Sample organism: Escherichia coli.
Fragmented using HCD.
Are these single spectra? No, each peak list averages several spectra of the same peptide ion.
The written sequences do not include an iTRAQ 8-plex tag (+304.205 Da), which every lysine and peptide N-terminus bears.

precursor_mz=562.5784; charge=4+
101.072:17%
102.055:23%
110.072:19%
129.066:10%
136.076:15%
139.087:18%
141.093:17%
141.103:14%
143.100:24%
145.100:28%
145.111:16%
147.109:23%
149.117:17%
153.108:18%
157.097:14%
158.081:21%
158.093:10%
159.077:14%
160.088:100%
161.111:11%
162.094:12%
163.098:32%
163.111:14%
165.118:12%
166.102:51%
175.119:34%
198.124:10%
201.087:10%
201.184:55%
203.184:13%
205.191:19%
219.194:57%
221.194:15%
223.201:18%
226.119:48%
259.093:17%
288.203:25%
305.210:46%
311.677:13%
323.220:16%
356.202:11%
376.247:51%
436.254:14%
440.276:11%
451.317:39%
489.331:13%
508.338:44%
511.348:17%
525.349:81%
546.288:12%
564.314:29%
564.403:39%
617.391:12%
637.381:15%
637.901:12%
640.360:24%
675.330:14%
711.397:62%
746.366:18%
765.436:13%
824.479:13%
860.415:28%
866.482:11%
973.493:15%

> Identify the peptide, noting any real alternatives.
ALGAKPQINAEEEIR (confidence 99%)

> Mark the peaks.
175.119 (y1), 288.203 (y2), 546.288 (y4), 675.330 (y5), 746.366 (y6), 860.415 (y7), 973.493 (y8), 376.247 (b1), 489.331 (b2), 617.391 (b4), 525.349 (b5^2+), 637.901 (b7^2+), 158.093 (y1-NH3), 101.072 (imm. Q), 102.055 (imm. E), 305.210 (intact tag)

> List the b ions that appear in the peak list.
b1, b2, b4, b5 and b7.

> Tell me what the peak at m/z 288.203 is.
m/z 288.203 is assigned as y2, that is, the last 2 residues (IR), charge 1+.

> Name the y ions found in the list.
y1, y2, y4, y5, y6, y7 and y8.